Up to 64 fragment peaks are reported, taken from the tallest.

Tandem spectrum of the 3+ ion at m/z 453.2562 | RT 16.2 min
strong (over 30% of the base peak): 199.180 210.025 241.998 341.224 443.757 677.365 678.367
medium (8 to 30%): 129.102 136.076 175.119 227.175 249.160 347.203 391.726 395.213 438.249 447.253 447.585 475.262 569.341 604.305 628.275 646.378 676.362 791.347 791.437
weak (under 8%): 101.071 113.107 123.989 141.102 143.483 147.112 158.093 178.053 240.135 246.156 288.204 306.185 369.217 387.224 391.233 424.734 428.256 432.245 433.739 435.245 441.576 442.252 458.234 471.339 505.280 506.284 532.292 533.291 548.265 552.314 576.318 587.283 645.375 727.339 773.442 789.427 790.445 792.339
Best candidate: RALLDK[+57.0215]EQTAR
Confidence: 90%
Mods: carbamidomethylation on K6; Theoretical neutral mass: 1356.7474 Da; Bonds covered: 6 of 10; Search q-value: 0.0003; Protein match: Condensin complex subunit capg-1 (capg-1, G5EFJ4); Location: 237-247; Neutral mass: 1356.747 Da; Order not fixed by the main ion series: R1-D5
What each peak is: 175.119: y1; 246.156: y2; 347.203: y3; 475.262: y4; 604.305: y5; 789.427: y6; 395.213: y6 2+; 569.341: b5; 442.252: b7 2+; 506.284: b8 2+; 158.093: y1-NH3; 458.234: y4-NH3; 587.283: y5-NH3; 552.314: b5-NH3; 369.217: b6-NH3 2+; 433.739: b7-NH3 2+; 447.253: parent-H2O 3+; 447.585: parent-NH3 3+; 101.071: imm Q

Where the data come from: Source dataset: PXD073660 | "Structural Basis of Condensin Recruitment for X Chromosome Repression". Sample origin: Caenorhabditis elegans. Recombinant proteins cross-linked with 0.5 mM BS3, cross-linked bands excised from SDS-PAGE, in-gel trypsin digest; Vanquish Neo with 50 cm µPAC Neo column, 60 min gradient; Orbitrap Ascend DDA, stepped HCD. Conditions of this sample: treatment: BS3 cross-linking; dose: 0.5 mM BS3; extract: in-gel trypsin digest of cross-linked bands. Protein digestion was performed with trypsin. Instrument for these spectra: Orbitrap Ascend.